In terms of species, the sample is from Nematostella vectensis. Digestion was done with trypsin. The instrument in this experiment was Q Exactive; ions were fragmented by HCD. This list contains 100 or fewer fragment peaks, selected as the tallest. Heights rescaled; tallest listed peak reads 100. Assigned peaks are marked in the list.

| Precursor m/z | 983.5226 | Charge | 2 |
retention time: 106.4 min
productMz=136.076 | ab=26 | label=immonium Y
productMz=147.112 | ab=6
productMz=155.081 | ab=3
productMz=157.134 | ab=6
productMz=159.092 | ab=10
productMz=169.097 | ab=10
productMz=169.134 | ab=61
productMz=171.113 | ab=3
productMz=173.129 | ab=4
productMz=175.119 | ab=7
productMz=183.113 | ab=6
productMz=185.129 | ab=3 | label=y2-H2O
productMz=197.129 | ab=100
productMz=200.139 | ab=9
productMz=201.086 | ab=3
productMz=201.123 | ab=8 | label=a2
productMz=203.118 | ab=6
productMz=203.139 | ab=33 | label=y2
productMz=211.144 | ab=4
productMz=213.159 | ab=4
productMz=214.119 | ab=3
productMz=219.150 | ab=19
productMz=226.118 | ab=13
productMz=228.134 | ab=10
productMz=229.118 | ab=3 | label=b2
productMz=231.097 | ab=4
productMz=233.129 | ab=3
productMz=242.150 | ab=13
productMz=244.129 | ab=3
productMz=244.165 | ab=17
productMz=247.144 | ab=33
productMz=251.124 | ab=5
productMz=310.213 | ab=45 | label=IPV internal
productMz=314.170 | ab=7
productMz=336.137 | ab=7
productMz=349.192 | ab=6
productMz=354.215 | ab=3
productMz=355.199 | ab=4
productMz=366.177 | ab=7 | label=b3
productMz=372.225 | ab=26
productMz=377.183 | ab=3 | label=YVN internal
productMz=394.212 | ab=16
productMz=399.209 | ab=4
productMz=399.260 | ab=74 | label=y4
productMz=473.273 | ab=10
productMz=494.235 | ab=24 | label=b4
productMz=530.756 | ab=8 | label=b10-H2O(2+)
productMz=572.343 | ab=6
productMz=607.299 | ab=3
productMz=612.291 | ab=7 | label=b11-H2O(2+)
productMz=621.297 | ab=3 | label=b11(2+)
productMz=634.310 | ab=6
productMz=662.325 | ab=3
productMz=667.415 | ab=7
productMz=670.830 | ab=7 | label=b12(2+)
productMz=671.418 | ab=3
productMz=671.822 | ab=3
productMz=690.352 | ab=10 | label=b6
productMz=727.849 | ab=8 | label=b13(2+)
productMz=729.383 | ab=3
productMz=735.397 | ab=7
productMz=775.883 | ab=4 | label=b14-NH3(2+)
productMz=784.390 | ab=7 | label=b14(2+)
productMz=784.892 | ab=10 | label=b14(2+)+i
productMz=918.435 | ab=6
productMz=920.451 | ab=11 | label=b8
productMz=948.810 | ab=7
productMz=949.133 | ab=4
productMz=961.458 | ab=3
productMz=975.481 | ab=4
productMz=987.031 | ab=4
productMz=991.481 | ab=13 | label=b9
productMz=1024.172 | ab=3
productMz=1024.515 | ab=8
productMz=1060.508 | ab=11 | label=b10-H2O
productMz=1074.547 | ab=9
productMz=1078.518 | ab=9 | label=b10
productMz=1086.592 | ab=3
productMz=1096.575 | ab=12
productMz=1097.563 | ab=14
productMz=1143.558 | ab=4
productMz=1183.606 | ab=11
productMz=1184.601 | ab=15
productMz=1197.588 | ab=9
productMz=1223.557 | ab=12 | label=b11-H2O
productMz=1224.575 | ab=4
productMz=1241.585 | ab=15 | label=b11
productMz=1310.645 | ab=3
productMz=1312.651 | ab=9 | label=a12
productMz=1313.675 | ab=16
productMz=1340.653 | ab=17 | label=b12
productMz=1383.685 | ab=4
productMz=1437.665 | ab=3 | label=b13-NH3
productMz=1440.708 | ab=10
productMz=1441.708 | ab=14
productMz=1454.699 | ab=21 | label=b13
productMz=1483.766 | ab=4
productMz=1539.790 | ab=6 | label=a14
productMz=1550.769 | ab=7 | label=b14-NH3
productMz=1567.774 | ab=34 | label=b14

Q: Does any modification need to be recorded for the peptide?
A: None to report.

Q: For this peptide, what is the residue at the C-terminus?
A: That is alanine (A).

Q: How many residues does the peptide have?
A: The peptide has 18 residues.

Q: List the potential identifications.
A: IDHQPVTEASYVNIPVIA (prob. 99%)

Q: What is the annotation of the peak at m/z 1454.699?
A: The signal at m/z 1454.699 is annotated b13: the first 13 residues (IDHQPVTEASYVN), charge 1+.

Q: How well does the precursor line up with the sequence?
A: m/z (calc) = 983.5176; error = +5.0 ppm.

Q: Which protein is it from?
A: Small ribosomal subunit protein uS2 (v1g198553, A7RKS5), residues 129 to 146.

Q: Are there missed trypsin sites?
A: Count: 0.